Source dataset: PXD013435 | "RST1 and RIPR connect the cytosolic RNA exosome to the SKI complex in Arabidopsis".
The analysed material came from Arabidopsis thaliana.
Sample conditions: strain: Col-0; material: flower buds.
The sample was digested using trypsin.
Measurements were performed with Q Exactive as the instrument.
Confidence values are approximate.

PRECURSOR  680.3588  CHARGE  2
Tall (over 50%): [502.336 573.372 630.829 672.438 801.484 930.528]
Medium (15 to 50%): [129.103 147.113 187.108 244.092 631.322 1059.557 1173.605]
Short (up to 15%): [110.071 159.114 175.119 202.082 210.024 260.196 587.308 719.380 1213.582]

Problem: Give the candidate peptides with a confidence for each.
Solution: VSNEEEVAGGKLK [firm]

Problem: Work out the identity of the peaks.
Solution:
573.37  y6
930.53  y9
801.48  y8
630.83  y12^2+
502.34  y5
672.44  y7
129.10  y1-H2O
147.11  y1
1059.56  y10
1173.61  y11
244.09  int NE
187.11  b2
159.11  a2
587.31  y11^2+
260.20  y2
202.08  int SN

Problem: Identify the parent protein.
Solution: Probable methyltransferase PMT14 (At4g18030, Q94EJ6), residues 396 to 408.

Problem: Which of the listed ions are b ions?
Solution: b2.

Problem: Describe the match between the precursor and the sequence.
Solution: We calculate m/z 680.3594, so the error is -0.8 ppm.